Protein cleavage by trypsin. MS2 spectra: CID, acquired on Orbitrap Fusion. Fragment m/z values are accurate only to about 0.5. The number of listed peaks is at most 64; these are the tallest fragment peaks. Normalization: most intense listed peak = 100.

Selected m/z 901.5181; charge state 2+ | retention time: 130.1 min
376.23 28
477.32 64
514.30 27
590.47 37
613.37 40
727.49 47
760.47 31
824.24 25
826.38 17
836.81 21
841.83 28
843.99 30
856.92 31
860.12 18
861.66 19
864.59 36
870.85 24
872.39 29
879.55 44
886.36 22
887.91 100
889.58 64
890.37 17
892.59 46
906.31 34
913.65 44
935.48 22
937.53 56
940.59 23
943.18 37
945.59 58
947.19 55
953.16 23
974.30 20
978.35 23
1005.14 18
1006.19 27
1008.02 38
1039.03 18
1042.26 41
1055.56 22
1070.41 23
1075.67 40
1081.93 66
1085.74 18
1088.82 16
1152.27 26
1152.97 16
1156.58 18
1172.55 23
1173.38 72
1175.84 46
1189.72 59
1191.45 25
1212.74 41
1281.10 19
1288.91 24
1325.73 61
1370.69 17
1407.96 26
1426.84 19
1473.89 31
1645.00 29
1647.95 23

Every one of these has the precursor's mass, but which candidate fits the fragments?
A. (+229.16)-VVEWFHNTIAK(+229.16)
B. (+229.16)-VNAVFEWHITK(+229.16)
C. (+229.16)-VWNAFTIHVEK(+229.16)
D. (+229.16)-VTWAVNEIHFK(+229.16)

(B)

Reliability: very high, 99%
Identified fragments: 376.23 -> y1 +K(+229.16); 477.32 -> y2 +T; 590.47 -> y3 +I; 727.49 -> y4 +H; 913.65 -> y5 +W; 1189.72 -> y7 +FE; 1288.91 -> y8 +V; 1473.89 -> y10 +NA; 514.30 -> b3 +(+229.16)-VNA; 613.37 -> b4 +V; 760.47 -> b5 +F; 889.58 -> b6 +E; 1075.67 -> b7 +W; 1212.74 -> b8 +H; 1325.73 -> b9 +I; 1426.84 -> b10 +T; 892.59 -> prec-H2O^2